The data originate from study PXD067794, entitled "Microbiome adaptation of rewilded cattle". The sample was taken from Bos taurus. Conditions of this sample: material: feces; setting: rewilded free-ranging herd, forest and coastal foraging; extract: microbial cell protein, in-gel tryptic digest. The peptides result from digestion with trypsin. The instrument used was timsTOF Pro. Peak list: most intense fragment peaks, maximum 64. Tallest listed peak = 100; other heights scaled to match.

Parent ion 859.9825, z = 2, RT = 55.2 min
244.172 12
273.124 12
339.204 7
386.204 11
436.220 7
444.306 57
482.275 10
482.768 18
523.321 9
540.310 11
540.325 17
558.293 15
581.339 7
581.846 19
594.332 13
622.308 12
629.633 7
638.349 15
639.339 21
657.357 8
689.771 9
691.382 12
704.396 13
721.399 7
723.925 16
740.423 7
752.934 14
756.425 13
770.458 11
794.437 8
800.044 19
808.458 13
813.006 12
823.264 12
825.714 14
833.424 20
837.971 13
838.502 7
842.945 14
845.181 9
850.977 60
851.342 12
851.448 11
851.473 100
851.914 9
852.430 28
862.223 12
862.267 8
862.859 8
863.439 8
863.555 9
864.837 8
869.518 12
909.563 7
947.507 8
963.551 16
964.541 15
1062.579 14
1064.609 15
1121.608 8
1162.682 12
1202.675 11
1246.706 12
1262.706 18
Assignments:
| m/z | ion |
|---|---|
| 444.306 | y3 +LRR |
| 963.551 | y8 |
| 482.275 | y8 2+ |
| 581.339 | y10 2+ +VV |
| 1262.706 | y11 +T |
| 723.925 | y13 2+ +IA |
| 273.124 | b3 +NTG |
| 386.204 | b4 +I |
| 558.293 | b6 +AT |
| 657.357 | b7 +V |
| 756.425 | b8 +V |
| 869.518 | b9 +L |
| 704.396 | y5-H2O |
| 833.424 | y7-NH3 |
| 794.437 | y15-NH3 2+ |
| 639.339 | b7-H2O |
| 850.977 | p-H2O 2+ |
| 851.473 | p-NH3 2+ |
Potential peptides:
- NTGIATVVLGAYDLRR (99%)
Modified residues: none
Monoisotopic mass: 1717.9475 Da
Intensity explained: 44%
Bond coverage: 8 of 15
Protein's organism: Bos taurus
Order not shown by the fragments: N1-G3, G10-D13, L14-R16